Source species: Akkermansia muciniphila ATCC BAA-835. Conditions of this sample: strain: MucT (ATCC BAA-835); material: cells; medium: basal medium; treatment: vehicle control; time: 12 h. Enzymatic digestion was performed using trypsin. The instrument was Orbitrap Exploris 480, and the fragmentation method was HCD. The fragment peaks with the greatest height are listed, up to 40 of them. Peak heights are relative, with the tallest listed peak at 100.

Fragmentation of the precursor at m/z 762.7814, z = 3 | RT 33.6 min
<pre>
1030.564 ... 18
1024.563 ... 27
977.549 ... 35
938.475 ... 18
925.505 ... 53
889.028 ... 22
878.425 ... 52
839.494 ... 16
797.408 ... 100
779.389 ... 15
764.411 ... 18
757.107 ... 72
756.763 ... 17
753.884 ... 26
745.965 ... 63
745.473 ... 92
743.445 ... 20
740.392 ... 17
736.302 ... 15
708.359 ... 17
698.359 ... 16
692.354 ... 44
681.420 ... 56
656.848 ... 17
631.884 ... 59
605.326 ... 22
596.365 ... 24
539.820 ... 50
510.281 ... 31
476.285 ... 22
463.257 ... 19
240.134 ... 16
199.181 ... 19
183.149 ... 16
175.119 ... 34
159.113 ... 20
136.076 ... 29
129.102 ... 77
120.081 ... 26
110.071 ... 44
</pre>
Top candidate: ARRPELLLELAVKGMVPHTR
Reliability: 90%
Other possibilities: none found
Precursor error: +3.0 ppm
Cleavages seen: 9 of 19
Protein match: Large ribosomal subunit protein uL13 (rplM, B2URH4)
Protein positions: 94-113
Taxon: Akkermansia muciniphila
Neutral mass: 2285.322 Da
Order not fixed by the main ion series: A1-E9, P17-T19
Marked peaks: 797.408 = y7; 745.473 = b13^2+; 757.107 = precursor-NH3^3+; 631.884 = b11^2+; 681.420 = b12^2+; 925.505 = y8; 539.820 = b9^2+; 110.071 = Imm-H; 175.119 = y1; 510.281 = y4; 1024.563 = y9; 596.365 = b10^2+; 889.028 = b16^2+; 463.257 = y8^2+; 756.763 = precursor-H2O^3+; 740.392 = y6; 839.494 = b15^2+; 779.389 = y7-H2O